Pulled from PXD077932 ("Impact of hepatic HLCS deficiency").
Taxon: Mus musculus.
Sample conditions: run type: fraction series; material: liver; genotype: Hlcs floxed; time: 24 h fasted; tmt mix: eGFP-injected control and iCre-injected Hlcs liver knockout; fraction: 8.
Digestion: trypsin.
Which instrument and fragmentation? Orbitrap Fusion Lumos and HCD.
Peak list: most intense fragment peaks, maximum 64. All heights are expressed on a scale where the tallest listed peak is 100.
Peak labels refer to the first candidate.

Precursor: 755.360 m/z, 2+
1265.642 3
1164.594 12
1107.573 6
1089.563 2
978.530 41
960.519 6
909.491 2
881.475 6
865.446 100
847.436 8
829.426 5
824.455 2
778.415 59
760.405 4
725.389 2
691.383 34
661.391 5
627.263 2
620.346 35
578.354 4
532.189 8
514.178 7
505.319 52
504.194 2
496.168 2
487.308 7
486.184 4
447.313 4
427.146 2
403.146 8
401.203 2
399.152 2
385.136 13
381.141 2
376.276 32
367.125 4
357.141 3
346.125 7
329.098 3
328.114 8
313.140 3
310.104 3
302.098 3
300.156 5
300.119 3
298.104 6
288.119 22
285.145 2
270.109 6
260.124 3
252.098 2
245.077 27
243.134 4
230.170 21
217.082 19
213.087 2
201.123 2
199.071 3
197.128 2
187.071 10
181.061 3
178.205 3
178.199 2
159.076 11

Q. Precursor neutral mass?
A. By the relation M = (m/z − 1.00728) × 2, M is 1508.705 Da.

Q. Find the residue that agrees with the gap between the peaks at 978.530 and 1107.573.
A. Gap of 129.043 observed, consistent with residue mass 129.043 for glutamate (E).

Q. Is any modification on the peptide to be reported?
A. Yes. Modification list: a TMT 6/10/11-plex tag on K12.

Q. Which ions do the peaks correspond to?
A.
159.076  internal TG
187.071  internal GE
201.123  internal LS
217.082  a2
230.170  tag ion
243.134  internal EL
245.077  b2
270.109  internal ETG-H2O
288.119  internal ETG
300.156  internal GEL
328.114  b3-H2O
346.125  b3
376.276  y1
385.136  b4-H2O
401.203  internal TGEL
403.146  b4
487.308  y2-H2O
504.194  a5
505.319  y2
514.178  b5-H2O
532.189  b5
620.346  y3
627.263  b6-H2O
691.383  y4
760.405  y5-H2O
778.415  y5
847.436  y6-H2O
865.446  y6
960.519  y7-H2O
978.530  y7
1089.563  y8-H2O
1107.573  y8
1164.594  y9
1265.642  y10

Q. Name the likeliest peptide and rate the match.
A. DETGELSSADEK(tmt) (firm)

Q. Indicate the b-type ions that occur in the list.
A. b2, b3, b4 and b5.